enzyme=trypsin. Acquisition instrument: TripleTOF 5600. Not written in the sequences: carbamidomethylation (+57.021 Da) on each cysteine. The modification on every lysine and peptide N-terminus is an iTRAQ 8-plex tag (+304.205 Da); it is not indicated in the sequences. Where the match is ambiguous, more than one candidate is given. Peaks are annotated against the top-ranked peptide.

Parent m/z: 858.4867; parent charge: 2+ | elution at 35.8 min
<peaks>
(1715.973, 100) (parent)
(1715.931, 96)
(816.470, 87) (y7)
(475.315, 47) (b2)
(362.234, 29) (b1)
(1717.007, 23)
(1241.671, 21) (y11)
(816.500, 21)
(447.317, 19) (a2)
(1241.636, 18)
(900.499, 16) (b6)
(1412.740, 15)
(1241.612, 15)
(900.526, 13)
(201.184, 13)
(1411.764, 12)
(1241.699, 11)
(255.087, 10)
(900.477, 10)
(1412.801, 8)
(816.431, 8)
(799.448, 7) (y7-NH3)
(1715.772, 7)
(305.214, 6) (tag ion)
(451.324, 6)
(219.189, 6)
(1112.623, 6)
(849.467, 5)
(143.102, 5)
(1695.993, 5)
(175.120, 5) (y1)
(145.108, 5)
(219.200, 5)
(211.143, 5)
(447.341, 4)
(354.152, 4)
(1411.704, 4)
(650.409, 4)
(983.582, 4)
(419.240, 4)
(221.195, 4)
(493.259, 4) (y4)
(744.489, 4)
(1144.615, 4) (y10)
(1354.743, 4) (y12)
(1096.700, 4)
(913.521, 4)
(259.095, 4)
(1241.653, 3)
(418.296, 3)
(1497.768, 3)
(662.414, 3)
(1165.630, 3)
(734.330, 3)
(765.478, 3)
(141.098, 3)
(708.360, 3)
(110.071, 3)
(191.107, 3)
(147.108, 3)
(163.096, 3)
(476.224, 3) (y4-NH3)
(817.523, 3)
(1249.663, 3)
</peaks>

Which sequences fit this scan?
GLPVNDPLLNFGR (0.99)

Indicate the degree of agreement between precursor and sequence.
The deviation from the calculated m/z of 858.4909 is -4.9 ppm.

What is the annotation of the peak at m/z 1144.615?
What appears at m/z 1144.615 is y10, namely the last 10 residues (VNDPLLNFGR), charge 1+.

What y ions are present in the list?
y1, y4, y7, y10, y11 and y12.